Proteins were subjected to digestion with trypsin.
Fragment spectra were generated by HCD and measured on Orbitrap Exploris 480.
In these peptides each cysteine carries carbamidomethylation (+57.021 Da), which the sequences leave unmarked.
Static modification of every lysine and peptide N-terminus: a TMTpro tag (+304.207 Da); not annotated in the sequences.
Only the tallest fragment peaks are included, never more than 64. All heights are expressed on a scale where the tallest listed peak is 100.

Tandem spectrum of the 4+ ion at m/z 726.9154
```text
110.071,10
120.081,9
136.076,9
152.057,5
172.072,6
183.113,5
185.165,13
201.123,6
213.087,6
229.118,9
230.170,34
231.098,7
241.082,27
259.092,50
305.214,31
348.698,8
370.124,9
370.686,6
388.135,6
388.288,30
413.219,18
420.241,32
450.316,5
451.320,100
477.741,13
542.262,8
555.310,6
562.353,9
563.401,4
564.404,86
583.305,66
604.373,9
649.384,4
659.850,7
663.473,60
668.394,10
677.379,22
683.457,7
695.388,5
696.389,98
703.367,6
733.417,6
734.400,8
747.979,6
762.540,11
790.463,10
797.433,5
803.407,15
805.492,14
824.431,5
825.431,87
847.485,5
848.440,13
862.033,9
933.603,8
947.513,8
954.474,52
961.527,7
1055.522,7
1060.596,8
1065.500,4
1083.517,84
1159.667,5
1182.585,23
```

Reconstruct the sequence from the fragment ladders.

Neutral mass 2903.632 Da (precursor m/z 726.9154, 4+).

Series: y; read from: C-terminus; start: water plus a proton (19.018):
y1 451.320: +432.302 = K(+304.21)
y2 564.404: +113.084 = L/I
y3 663.473: +99.069 = V
y4 762.540: +99.067 = V
y6 933.603: +171.063 = possibly G + N (order not shown)
Subtract the last y ion from the whole peptide (MH+): 1971.04 = a gap that this step does not resolve

b ladder from the N-terminus, baseline proton = 1.007:
b1 420.241: +419.234 = D with the terminal +304.21
b2 583.305: +163.064 = Y
b3 696.389: +113.084 = L/I
b4 825.431: +129.042 = E
b5 954.474: +129.043 = E
b6 1083.517: +129.043 = E
b7 1182.585: +99.068 = V

Between the cleavages of b 1182.585 and y 933.603, by the precursor mass: 789.46 = a gap that this step does not resolve

Reading, N- to C-terminus: DYLEEEV[gap 789.46][gap 171.063]VVLK (unresolved stretches are given as masses). L stands for leucine or isoleucine, which have the same mass.

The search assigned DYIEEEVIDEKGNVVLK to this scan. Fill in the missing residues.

789.46 = IDEK(+304.21) (calculated 789.456)
171.063 = GN (calculated 171.064)
Its calculated mass is 2903.631 Da, and the precursor gives 2903.632.

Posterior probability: 99%
Fragment matches: 451.320 y1, 564.404 y2, 663.473 y3, 762.540 y4, 933.603 y6, 683.457 y7(2+), 747.979 y8(2+), 805.492 y9(2+), 862.033 y10(2+), 420.241 b1, 583.305 b2, 696.389 b3, 825.431 b4, 954.474 b5, 1083.517 b6, 1182.585 b7, 1065.500 b6-H2O, 555.310 a2, 668.394 a3, 797.433 a4, 1055.522 a6, 172.072 internal GN, 201.123 internal EV-CO, 229.118 internal EV, 231.098 internal EE-CO, 241.082 internal EE-H2O, 259.092 internal EE, 370.124 internal EEE-H2O, 388.135 internal EEE, 562.353 internal EK, 604.373 internal KGN, 677.379 internal DEK, 733.417 internal EKGN, 734.400 internal DEKG, 790.463 internal IDEK, 136.076 immonium Y, 305.214 whole tag